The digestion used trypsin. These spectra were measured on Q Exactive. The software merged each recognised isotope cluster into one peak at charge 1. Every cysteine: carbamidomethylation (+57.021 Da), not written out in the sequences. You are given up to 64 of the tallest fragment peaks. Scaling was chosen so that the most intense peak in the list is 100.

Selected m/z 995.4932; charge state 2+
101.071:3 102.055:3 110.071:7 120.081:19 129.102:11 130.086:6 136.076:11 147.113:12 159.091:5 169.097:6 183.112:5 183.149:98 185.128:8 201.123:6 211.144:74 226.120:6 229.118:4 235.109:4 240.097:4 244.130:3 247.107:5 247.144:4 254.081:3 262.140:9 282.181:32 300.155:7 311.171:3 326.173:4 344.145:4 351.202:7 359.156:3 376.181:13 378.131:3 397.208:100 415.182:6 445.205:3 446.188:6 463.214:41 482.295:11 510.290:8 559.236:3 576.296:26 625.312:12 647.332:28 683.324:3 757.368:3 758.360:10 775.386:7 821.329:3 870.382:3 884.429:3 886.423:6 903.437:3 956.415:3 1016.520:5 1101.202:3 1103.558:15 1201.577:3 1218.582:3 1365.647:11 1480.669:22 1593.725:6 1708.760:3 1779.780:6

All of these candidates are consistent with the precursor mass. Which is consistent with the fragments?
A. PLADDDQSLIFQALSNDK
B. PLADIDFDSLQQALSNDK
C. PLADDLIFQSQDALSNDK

PLADIDFDSLQQALSNDK, candidate B. Matched b and y ions by option: 10 for A, 19 for B and 12 for C.

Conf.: near certain
Annotated peaks:
101.071	immonium Q
120.081	immonium F
129.102	y1-H2O
130.086	y1-NH3
147.113	y1
183.112	int SL-H2O
183.149	a2
185.128	int LA
201.123	int SL
211.144	b2
229.118	int DI
244.130	y2-H2O
262.140	y2
282.181	b3
300.155	int LAD
344.145	int DID
359.156	y3-NH3
376.181	y3
397.208	b4
415.182	int ADID
445.205	y4-H2O
446.188	y4-NH3
463.214	y4
482.295	a5
510.290	b5
576.296	y5
625.312	b6
647.332	y6
683.324	y12++
757.368	y7-H2O
758.360	y7-NH3
775.386	y7
886.423	y8-NH3
903.437	y8
956.415	b9-H2O
1016.520	y9
1103.558	y10
1201.577	y11-NH3
1218.582	y11
1365.647	y12
1480.669	y13
1708.760	y15